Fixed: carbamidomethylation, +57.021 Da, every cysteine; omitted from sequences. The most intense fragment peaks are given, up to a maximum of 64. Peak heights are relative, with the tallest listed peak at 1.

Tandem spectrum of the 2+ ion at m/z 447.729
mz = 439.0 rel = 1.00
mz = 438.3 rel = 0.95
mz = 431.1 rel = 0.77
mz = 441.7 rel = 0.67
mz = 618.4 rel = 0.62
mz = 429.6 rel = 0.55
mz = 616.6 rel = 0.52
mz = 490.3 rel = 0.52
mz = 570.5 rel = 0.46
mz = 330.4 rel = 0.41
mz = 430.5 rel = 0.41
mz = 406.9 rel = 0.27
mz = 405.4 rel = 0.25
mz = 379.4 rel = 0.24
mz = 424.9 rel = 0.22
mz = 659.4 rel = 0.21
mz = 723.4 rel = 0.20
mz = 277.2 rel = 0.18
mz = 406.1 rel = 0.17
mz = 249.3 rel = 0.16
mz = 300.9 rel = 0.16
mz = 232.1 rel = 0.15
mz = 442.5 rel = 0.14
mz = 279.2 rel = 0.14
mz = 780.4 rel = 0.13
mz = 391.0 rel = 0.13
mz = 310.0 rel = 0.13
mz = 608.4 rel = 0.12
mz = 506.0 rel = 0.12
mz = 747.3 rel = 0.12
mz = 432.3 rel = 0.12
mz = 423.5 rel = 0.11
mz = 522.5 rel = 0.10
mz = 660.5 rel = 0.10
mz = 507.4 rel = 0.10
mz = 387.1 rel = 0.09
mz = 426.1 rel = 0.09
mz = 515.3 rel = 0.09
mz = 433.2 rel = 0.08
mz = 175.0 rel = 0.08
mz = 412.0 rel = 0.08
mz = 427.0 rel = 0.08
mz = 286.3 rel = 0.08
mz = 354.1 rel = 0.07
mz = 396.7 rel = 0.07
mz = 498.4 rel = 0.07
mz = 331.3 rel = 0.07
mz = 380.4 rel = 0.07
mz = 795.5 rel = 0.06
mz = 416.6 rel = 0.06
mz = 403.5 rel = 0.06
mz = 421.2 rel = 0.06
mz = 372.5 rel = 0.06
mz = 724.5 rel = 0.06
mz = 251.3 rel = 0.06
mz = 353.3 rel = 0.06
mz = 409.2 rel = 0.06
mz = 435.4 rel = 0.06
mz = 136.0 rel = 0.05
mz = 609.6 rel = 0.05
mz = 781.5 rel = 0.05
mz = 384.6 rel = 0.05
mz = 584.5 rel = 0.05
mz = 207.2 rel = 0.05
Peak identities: 438.3 (p-H2O++); 379.4 (y3); 723.4 (y6); 232.1 (y2); 780.4 (y7); 391.0 (y7++); 608.4 (y5); 507.4 (y4); 387.1 (b4); 515.3 (b5); 175.0 (y1); 286.3 (b3); 498.4 (b5-NH3); 380.4 (y3 13C); 724.5 (y6 13C); 781.5 (y7 13C)
Interpretation: LGDTQFGR with an M+1 precursor (prob. 99%)
Modifications: none; Formula: C38H60N12O13; Calculated monoisotopic mass: 892.4403 Da; Bond coverage: 7 of 7; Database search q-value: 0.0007; Residues whose order the peaks leave open: none

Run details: Conditions of this sample: organism: Glycine max (soybean). Protease: trypsin. Data acquired on LTQ Orbitrap. Fragment masses are of low resolution, good to about 0.5 m/z.